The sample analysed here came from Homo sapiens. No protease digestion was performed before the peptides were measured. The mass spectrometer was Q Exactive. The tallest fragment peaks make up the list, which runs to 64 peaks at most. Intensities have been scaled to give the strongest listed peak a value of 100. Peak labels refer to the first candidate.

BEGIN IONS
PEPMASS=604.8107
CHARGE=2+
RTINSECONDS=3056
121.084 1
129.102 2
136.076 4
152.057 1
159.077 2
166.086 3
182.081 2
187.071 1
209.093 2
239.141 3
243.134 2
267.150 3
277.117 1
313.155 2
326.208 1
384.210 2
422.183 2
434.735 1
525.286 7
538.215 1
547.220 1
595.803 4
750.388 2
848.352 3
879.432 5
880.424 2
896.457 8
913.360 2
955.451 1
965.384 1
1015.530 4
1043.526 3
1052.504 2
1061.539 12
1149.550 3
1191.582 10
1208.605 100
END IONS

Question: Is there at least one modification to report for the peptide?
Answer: No, none to report.

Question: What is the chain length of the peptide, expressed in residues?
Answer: The peptide is 9 residues long.

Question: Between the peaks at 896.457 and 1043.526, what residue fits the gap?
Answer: The spacing of 147.069 matches phenylalanine (F), whose residue mass is 147.068.

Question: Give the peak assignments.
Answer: 166.086 [y1]; 313.155 [y2]; 955.451 [y7]; 1052.504 [y8]; 525.286 [b4]; 384.210 [b6²⁺]; 896.457 [b7]; 1043.526 [b8]; 750.388 [b6-NH3]; 879.432 [b7-NH3]; 1015.530 [a8]; 595.803 [precursor-H2O²⁺]; 1208.605 [precursor]

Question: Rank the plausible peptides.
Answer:
1. RPRDLEEFF | 99%

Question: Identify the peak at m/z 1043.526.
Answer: It is b8 at m/z 1043.526: the first 8 residues (RPRDLEEF), charge 1+.

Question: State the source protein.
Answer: RNA-binding protein 39 (RBM39, Q14498), residues 165 to 173.

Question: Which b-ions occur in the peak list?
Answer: b4, b6, b7 and b8.